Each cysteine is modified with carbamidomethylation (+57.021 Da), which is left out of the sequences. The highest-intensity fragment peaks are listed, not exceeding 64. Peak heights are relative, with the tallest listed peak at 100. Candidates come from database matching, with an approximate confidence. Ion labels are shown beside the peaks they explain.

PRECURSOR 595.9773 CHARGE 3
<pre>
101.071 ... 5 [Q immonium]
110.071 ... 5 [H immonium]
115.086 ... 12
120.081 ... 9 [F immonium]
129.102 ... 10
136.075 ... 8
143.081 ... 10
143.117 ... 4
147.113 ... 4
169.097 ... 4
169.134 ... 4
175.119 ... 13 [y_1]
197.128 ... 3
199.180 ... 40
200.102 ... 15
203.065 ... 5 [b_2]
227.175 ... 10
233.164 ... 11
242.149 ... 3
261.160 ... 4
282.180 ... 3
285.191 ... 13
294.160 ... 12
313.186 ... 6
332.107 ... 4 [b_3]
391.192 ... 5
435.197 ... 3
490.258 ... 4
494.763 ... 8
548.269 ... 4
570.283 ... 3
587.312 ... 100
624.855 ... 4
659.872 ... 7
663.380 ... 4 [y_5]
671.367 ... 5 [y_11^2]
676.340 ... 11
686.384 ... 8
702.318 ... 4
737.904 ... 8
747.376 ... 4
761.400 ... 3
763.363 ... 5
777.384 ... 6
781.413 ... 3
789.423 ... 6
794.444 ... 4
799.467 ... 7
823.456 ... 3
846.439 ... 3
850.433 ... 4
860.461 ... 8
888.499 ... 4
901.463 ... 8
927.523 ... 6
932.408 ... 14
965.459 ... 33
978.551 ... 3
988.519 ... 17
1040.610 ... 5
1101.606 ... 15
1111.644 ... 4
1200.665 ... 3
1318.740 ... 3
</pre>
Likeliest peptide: SDELHDQGLKDLFLR, 90%
Error: +2.4 ppm; Share of listed intensity explained: 9%; Neutral mass: 1784.910 Da
Looks chimeric with: AAGLPEHAIQLVPVTDR, 3+, precursor 596.33. Ions: 143.081 b_2; 200.102 b_3; 313.186 b_4; 391.192 y_3; 490.258 y_4; 587.312 y_5; 676.340 b_7; 686.384 y_6; 747.376 b_8; 799.467 y_7; 860.461 b_9; 927.523 y_8; 988.519 b_10; 1040.610 y_9; 1101.606 b_11; 1111.644 y_10; 1200.665 b_12

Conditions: Proteolysis: trypsin. MS2 spectra: HCD, acquired on Orbitrap Exploris 480.